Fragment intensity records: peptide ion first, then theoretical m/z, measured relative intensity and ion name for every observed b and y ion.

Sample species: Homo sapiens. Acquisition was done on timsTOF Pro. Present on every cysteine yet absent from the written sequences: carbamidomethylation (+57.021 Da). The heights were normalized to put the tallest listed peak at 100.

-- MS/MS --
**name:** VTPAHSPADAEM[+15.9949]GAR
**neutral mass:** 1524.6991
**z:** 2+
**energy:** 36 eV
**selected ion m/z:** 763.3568
298.176 [29.8] = b3; 303.178 [84.5] = y3;
369.213 [100.0] = b4; 506.272 [40.5] = b5;
579.255 [53.6] = y5; 593.304 [38.1] = b6;
765.320 [63.1] = y7; 836.357 [70.2] = y8;
933.409 [40.5] = y9; 1157.500 [82.1] = y11

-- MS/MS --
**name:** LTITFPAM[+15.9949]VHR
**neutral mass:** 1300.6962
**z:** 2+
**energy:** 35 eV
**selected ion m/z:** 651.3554
215.139 [27.2] = b2; 312.178 [22.6] = y2;
411.246 [23.4] = y3; 429.271 [27.6] = b4;
558.282 [29.5] = y4; 629.319 [16.5] = y5;
726.372 [100.0] = y6; 744.429 [11.5] = b7;
873.440 [40.2] = y7; 974.488 [57.1] = y8;
1087.572 [15.7] = y9; 1127.592 [9.6] = b10;
1188.619 [3.8] = y10

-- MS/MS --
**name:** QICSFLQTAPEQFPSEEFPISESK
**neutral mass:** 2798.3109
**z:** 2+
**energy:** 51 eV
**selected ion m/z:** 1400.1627
660.356 [84.1] = y6; 877.424 [29.3] = b7;
978.471 [12.2] = b8; 1249.595 [100.0] = y11;
1403.662 [50.0] = b12; 1550.731 [53.7] = b13

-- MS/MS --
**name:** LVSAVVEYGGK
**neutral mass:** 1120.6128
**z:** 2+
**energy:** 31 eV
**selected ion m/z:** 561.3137
213.160 [14.7] = b2; 261.156 [22.9] = y3;
300.192 [20.8] = b3; 371.229 [12.2] = b4;
424.219 [74.3] = y4; 470.297 [12.8] = b5;
553.262 [51.7] = y5; 569.366 [13.1] = b6;
652.330 [72.5] = y6; 751.398 [30.9] = y7;
822.436 [3.4] = y8; 909.468 [100.0] = y9;
975.515 [8.3] = b10; 1008.536 [17.4] = y10

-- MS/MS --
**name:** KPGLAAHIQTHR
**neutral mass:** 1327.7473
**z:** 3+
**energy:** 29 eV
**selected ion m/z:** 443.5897
396.261 [25.3] = b4; 413.226 [43.7] = y3;
467.254 [100.0] = y8^2+; 467.298 [12.6] = b5;
541.284 [56.3] = y4; 600.833 [85.1] = y11^2+;
654.368 [83.9] = y5; 675.394 [11.5] = b7;
791.427 [24.1] = y6; 862.464 [31.0] = y7;
933.501 [70.1] = y8